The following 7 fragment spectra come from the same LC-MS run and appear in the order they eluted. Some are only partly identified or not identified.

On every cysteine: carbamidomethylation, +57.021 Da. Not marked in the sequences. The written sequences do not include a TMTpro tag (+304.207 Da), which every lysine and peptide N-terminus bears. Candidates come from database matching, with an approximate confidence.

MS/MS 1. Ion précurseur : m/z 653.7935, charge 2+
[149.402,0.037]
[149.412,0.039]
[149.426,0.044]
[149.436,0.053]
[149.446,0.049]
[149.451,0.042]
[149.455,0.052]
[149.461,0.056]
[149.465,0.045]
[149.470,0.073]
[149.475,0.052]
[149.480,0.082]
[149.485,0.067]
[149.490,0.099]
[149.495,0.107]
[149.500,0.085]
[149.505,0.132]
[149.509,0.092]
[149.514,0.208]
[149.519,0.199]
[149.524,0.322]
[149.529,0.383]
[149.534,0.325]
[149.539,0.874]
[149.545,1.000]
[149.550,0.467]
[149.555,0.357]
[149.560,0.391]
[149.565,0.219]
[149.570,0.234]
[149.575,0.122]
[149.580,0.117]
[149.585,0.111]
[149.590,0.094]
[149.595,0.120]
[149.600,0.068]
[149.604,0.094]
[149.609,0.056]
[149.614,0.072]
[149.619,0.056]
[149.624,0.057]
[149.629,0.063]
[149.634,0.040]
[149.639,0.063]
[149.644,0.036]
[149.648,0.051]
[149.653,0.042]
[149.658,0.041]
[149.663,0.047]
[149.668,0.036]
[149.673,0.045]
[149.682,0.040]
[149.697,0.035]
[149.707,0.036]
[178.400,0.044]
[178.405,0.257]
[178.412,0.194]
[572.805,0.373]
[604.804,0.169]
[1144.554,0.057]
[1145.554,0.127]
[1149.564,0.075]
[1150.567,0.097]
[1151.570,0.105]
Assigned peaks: -
Candidates: no reliable match
Precursor neutral mass: 1305.572 Da

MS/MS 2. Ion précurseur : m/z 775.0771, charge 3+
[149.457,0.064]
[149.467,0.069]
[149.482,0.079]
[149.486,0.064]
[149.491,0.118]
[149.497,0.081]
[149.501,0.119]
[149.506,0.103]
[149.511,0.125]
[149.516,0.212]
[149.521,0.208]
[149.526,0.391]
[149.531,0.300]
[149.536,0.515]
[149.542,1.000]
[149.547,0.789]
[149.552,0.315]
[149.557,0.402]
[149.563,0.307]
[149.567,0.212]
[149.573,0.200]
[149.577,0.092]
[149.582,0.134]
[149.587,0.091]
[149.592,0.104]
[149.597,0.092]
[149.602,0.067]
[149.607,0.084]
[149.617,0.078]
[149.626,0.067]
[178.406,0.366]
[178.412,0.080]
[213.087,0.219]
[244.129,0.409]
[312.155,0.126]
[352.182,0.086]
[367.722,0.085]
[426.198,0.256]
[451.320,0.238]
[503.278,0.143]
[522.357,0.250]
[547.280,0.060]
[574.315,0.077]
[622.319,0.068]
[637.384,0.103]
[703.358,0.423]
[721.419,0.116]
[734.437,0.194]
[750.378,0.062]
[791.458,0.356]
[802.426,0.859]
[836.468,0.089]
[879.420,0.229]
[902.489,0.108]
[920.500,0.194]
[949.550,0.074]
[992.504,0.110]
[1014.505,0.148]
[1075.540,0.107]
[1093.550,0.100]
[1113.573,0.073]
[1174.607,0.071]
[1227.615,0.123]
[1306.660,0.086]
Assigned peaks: -
Candidates: no peptide assigned
Precursor neutral mass: 2322.209 Da

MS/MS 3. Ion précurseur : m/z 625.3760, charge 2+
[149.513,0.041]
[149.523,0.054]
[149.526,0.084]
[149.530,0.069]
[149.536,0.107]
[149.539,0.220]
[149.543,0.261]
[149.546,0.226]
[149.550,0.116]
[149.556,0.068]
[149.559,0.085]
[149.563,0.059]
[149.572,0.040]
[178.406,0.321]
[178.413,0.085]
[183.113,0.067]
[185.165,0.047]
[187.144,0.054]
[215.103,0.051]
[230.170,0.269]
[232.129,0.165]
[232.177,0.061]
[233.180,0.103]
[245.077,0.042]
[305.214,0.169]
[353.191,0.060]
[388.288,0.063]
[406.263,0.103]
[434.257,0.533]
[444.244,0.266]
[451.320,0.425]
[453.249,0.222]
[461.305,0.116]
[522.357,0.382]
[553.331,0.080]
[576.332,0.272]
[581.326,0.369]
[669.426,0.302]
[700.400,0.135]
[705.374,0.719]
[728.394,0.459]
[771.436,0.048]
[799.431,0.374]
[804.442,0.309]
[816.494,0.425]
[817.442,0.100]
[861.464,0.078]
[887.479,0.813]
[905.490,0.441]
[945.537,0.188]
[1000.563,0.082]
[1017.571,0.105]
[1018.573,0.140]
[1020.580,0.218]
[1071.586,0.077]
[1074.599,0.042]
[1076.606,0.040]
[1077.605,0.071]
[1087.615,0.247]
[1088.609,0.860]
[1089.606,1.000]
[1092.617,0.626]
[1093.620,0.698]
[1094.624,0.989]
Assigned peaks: -
Candidates: no confident match
Precursor neutral mass: 1248.737 Da

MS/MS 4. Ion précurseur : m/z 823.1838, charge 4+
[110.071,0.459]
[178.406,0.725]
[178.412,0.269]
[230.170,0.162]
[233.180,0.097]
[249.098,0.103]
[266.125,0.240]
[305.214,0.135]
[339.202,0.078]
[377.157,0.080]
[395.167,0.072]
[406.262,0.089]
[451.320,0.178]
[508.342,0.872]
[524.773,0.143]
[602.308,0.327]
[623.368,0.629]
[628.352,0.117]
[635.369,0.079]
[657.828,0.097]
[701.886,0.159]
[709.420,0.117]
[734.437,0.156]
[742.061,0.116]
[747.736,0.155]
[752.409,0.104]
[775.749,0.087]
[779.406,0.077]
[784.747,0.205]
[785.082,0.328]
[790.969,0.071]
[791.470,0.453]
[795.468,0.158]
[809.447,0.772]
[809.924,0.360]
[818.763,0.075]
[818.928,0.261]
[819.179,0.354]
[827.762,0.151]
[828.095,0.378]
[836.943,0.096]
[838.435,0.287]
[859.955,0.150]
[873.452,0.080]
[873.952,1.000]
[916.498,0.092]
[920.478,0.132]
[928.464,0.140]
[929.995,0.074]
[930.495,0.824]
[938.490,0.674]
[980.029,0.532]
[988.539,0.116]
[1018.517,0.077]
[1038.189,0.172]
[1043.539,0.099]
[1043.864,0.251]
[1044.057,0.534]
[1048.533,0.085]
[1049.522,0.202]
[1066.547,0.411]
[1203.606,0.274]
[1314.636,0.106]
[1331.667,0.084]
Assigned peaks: -
Candidates: unassigned
Precursor neutral mass: 3288.706 Da

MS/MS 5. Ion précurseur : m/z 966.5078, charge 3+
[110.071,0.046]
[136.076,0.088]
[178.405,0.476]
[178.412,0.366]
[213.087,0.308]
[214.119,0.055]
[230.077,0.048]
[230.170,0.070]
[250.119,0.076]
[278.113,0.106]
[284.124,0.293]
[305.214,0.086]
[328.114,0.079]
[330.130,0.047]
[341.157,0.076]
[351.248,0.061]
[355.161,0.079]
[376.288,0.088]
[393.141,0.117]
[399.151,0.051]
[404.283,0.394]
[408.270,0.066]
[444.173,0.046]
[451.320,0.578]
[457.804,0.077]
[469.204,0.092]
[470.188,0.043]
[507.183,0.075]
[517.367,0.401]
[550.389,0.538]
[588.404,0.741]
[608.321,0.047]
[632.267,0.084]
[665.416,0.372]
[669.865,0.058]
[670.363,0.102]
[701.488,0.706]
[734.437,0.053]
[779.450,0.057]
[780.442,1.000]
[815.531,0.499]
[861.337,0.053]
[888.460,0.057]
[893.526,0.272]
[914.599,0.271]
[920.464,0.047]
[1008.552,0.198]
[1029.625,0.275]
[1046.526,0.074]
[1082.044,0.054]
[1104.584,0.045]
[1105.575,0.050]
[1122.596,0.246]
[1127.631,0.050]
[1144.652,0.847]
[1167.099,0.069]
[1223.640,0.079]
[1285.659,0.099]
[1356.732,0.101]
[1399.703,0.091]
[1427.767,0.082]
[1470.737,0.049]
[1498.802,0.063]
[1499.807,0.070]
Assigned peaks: -
Candidates: unassigned
Precursor neutral mass: 2896.502 Da

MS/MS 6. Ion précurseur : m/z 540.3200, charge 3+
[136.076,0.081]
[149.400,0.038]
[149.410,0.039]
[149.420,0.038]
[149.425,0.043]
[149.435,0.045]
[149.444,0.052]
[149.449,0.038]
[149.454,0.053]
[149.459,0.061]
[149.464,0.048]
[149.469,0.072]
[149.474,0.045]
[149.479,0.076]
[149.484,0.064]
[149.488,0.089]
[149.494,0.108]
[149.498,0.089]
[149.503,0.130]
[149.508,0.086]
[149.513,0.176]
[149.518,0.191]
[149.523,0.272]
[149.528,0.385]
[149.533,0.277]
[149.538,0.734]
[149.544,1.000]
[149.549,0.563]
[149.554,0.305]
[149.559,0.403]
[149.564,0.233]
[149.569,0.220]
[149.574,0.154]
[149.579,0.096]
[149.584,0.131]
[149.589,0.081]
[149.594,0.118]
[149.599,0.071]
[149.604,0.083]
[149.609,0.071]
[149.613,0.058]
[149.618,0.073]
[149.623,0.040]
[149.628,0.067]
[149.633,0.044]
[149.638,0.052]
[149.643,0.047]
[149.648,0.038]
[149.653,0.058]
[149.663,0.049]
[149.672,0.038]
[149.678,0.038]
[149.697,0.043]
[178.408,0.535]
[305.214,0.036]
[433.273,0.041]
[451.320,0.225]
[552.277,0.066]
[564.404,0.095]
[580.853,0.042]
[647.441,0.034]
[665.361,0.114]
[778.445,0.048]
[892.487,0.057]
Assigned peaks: y1+ +K = 451.320, y2+ +L = 564.404, b2+ +CS = 552.277, b3+ +I = 665.361, b4+ +L = 778.445, b5+ +N = 892.487, imm(Y) = 136.076, intact tag = 305.214
Candidates:
1. CSILNYLK 0.75
Precursor neutral mass: 1617.938 Da

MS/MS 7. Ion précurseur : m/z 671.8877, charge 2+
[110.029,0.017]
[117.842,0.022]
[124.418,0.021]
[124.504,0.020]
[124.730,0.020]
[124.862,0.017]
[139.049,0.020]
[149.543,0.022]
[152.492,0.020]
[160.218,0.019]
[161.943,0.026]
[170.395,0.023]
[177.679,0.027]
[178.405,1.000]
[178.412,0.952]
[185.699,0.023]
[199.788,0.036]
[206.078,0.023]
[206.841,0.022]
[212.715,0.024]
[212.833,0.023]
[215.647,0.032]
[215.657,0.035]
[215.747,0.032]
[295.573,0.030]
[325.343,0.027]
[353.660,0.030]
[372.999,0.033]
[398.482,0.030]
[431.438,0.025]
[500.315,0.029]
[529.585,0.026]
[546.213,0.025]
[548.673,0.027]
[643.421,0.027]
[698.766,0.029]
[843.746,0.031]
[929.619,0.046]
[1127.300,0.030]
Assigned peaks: -
Candidates: unassigned
Precursor neutral mass: 1341.761 Da

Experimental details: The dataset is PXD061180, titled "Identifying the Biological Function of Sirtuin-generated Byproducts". Sample source (organism): Homo sapiens. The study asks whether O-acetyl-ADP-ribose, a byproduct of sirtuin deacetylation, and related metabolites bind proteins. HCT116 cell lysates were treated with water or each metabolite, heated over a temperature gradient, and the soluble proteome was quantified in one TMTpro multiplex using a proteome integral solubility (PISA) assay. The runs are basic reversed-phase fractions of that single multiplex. Sample details: strain: HCT116; material: cell lysate; extract: soluble fraction after 48-58 °C heat gradient; multiplexed treatments: water control, O-acetyl-ADP-ribose, ADP-ribose, nicotinamide, NAD, AMP (1 mM each). Enzyme used for proteolysis: trypsin. Note that the data were acquired on Orbitrap Fusion Lumos with HCD fragmentation.